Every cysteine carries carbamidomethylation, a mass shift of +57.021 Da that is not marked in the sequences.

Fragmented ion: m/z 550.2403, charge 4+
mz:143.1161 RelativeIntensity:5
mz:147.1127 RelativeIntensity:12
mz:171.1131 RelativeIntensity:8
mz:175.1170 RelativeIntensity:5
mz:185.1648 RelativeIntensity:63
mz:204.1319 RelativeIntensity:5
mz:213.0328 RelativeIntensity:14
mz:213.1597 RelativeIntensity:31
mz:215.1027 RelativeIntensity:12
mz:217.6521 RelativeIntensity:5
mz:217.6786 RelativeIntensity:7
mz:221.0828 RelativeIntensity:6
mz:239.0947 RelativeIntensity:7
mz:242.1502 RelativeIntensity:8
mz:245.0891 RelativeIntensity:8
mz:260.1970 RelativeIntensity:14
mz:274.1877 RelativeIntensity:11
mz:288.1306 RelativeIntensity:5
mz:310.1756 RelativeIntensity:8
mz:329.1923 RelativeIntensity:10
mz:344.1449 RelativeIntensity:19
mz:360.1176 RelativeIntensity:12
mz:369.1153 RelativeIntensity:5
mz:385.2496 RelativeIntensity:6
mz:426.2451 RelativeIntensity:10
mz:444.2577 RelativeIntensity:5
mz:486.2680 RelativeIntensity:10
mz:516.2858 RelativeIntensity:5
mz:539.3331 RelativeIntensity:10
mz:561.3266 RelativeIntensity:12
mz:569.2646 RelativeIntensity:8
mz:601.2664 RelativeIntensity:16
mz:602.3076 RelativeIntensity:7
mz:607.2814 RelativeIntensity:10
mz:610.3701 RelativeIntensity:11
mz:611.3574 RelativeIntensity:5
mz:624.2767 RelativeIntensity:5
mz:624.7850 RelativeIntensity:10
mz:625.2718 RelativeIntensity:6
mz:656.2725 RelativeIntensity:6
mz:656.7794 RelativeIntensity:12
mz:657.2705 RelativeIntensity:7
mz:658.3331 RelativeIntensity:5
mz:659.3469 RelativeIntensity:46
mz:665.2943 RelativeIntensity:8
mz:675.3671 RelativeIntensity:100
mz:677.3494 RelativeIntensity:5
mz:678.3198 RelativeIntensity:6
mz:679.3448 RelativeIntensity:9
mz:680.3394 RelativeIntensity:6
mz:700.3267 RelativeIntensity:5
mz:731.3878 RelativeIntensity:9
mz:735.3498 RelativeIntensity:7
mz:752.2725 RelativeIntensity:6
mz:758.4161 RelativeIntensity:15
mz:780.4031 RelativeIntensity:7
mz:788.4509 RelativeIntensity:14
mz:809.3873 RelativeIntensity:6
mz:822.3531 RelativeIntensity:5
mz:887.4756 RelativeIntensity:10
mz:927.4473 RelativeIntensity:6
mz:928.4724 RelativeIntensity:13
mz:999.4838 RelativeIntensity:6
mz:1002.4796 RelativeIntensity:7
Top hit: YGDGEFTVQSTTGHCVHM[+15.9949]R - tentative, 60%
Measured neutral mass: 2196.932 Da
Marked peaks: 175.1170: y1, 569.2646: y10-CH4SO++, 601.2664: y10++, 656.7794: y11-NH3++, 665.2943: y11++

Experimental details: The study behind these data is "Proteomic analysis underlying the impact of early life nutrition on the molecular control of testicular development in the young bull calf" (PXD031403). Sample source (organism): Bos taurus. The sample: material: testes parenchyma. Protein digestion was performed with trypsin. Recorded with HCD fragmentation (instrument: Q Exactive).